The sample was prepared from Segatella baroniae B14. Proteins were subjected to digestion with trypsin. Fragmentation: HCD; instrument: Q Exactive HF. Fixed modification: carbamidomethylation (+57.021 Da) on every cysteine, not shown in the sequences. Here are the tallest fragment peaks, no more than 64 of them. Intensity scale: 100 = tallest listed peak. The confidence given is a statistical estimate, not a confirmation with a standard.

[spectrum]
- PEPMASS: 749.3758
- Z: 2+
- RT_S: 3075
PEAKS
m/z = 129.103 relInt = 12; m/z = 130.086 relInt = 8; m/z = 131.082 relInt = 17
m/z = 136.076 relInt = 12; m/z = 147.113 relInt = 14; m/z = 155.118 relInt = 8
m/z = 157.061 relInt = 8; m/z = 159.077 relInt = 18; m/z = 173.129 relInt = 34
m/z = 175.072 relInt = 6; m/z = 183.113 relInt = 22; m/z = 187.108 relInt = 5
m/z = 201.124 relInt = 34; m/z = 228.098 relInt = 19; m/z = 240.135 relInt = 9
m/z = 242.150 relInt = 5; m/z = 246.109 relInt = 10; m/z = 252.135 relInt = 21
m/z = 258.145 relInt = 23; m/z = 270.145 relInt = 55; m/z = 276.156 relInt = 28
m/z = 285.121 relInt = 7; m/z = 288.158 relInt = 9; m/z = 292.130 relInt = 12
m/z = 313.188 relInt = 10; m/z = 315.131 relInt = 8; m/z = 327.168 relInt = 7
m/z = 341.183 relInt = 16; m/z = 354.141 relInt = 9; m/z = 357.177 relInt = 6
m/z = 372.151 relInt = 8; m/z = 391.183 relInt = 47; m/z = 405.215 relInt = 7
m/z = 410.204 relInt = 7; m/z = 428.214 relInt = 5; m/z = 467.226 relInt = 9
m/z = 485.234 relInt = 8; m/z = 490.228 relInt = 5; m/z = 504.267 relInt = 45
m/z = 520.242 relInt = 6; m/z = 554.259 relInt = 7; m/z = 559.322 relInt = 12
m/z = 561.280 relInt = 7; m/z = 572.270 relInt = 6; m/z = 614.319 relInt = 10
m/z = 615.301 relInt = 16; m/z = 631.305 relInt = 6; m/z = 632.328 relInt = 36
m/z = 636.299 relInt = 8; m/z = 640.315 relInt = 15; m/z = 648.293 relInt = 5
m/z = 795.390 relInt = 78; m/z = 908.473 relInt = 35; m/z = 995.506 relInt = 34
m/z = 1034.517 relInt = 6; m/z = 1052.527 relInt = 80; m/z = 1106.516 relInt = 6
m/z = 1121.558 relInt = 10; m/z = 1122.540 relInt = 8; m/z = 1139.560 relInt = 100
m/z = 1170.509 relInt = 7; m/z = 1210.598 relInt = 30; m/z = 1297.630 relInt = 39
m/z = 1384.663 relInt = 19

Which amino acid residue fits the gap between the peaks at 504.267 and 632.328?
Difference 128.061, in line with glutamine (Q) (residue mass 128.059).

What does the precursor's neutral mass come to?
1496.737 Da, where the mass equals 2 times (m/z − 1.00728).

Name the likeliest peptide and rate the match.
LSSASGSLYQIDEK
Posterior probability: 99%

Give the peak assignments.
1139.560 -> y10, 1052.527 -> y9, 795.390 -> y6, 270.145 -> b3-H2O, 391.183 -> y3, 504.267 -> y4, 1297.630 -> y12, 632.328 -> y5, 908.473 -> y7, 201.124 -> b2, 173.129 -> a2, 995.506 -> y8, 1210.598 -> y11, 276.156 -> y2, 258.145 -> y2-H2O, 183.113 -> b2-H2O, 228.098 -> int. SSA-H2O, 1384.663 -> y13, 159.077 -> int. SA, 131.082 -> int. SA-CO, 341.183 -> b4-H2O, 615.301 -> y5-NH3, 640.315 -> y12-H2O(2+), 147.113 -> y1, 292.130 -> int. YQ, 136.076 -> Imm-Y, 129.103 -> y1-H2O, 246.109 -> int. SSA, 614.319 -> y5-H2O, 1121.558 -> y10-H2O, 288.158 -> b3, 130.086 -> y1-NH3, 1122.540 -> y10-NH3, 157.061 -> int. SS-H2O, 485.234 -> b6-H2O, 561.280 -> y10-H2O(2+), 405.215 -> int. LYQ, 520.242 -> int. YQID, 1034.517 -> y9-H2O, 357.177 -> int. QID, 572.270 -> b7-H2O, 175.072 -> int. SS, 428.214 -> b5-H2O, 242.150 -> int. QI

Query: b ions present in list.
b2 and b3.

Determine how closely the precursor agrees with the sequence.
The mass error is +0.8 ppm, as the calculated m/z is 749.3752.

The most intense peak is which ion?
mz=1139.560; ion=y10; description=the last 10 residues (SGSLYQIDEK), charge 1+